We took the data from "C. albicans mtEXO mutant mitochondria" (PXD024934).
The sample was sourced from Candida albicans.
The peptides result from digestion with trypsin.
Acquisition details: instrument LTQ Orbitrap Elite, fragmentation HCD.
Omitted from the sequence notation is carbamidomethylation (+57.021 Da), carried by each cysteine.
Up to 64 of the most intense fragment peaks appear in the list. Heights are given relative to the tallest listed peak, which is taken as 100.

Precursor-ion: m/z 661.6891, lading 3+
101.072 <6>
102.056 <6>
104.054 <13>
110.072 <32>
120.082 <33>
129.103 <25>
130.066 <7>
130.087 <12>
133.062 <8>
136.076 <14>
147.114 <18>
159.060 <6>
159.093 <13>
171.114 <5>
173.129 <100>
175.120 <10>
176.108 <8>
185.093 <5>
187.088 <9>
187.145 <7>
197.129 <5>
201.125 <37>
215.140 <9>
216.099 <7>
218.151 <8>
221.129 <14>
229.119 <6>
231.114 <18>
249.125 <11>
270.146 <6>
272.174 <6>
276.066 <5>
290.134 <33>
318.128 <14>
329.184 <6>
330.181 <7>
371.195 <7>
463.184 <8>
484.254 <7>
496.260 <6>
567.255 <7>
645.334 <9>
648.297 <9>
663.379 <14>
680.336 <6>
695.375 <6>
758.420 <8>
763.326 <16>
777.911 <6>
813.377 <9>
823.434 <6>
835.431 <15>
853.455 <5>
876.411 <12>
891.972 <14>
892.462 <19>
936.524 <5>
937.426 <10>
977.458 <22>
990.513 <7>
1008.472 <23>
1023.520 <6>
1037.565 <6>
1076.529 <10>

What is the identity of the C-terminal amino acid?
Lysine, K.

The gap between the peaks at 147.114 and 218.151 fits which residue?
Measured gap 71.037 versus residue mass 71.037: a match to alanine (A).

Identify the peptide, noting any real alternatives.
SLLN(+0.98)NSHLLHQIQHEAK
Probability: 85%
Other candidates: SLLNN(+0.98)SHLLHQIQHEAK (10%)
The site of the modification is ambiguous.

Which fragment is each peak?
147.114 = y1; 218.151 = y2; 484.254 = y4; 853.455 = y7; 990.513 = y8; 777.911 = y13 2+; 835.431 = y14 2+; 891.972 = y15 2+; 201.125 = b2; 129.103 = y1-H2O; 130.087 = y1-NH3; 329.184 = y3-H2O; 173.129 = a2; 101.072 = imm Q; 102.056 = imm E; 110.072 = imm H

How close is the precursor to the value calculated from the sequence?
The theoretical m/z is 661.6851, which gives an error of +6.1 ppm.